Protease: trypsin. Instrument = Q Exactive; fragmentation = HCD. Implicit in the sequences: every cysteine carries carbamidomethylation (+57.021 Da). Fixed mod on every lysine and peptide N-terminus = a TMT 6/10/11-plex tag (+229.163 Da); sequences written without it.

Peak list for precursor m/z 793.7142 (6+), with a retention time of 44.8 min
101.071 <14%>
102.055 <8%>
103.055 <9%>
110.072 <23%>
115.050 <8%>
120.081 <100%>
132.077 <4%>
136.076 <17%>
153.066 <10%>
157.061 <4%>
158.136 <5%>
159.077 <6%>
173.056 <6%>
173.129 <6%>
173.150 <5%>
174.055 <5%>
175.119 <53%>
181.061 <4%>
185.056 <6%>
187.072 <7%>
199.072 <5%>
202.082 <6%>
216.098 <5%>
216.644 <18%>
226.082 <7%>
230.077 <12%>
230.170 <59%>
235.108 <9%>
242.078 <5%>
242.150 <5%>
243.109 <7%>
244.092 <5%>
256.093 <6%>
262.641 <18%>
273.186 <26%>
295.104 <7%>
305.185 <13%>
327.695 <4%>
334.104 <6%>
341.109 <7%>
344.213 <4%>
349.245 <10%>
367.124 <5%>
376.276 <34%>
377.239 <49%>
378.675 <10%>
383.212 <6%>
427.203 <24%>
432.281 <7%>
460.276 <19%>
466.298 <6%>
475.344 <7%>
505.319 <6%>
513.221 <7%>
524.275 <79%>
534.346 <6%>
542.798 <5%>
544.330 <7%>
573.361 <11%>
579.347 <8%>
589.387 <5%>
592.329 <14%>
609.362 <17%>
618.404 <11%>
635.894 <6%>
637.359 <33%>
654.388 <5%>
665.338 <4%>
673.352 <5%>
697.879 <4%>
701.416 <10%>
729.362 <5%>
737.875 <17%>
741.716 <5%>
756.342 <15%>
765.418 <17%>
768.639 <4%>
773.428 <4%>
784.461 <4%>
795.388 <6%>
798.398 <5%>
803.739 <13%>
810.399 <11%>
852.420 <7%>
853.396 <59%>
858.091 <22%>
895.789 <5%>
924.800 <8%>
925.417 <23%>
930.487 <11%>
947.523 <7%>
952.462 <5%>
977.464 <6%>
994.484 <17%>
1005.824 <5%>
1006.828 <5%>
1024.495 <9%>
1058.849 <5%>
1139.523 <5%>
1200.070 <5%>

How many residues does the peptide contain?
Residue count: 35.

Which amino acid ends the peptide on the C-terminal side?
It is arginine (R).

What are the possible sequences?
FM(+15.99)IQGGDFSNQNGTGGESIYGEKFEDENFHYKHDR, 0.99

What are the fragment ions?
101.071 is imm Q; 102.055 is imm E; 110.072 is imm H; 115.050 is int(GG); 120.081 is imm F; 136.076 is imm Y; 159.077 is int(GT); 173.056 is int(GD); 175.119 is y1; 187.072 is int(GE); 202.082 is int(SN); 216.098 is int(GTG); 226.082 is int(EN-18); 230.077 is int(GGD); 230.170 is cleaved tag; 235.108 is int(FS); 242.150 is int(IQ); 243.109 is int(NQ); 244.092 is int(EN); 349.245 is a1; 377.239 is b1; 427.203 is y3; 460.276 is b2-64; 524.275 is b2; 542.798 is y6^2; 544.330 is int(GEK); 573.361 is b3-64; 609.362 is a3; 637.359 is b3; 673.352 is y8^2; 701.416 is b4-64; 729.362 is y9-17^2; 737.875 is y9^2; 741.716 is y13^3; 765.418 is b4; 784.461 is y4; 795.388 is y10^2; 803.739 is y15^3; 858.091 is y16^3; 895.789 is y17^3; 924.800 is y18^3; 930.487 is b7-64; 947.523 is y5; 977.464 is b7-17; 994.484 is b7; 1005.824 is y21^3

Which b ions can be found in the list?
b1, b2, b3, b4 and b7.

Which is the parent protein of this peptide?
Peptidyl-prolyl cis-trans isomerase D (Ppid, Q9CR16), residues 80 to 114.

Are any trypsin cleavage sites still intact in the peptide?
2 left uncut: after K23 and K32.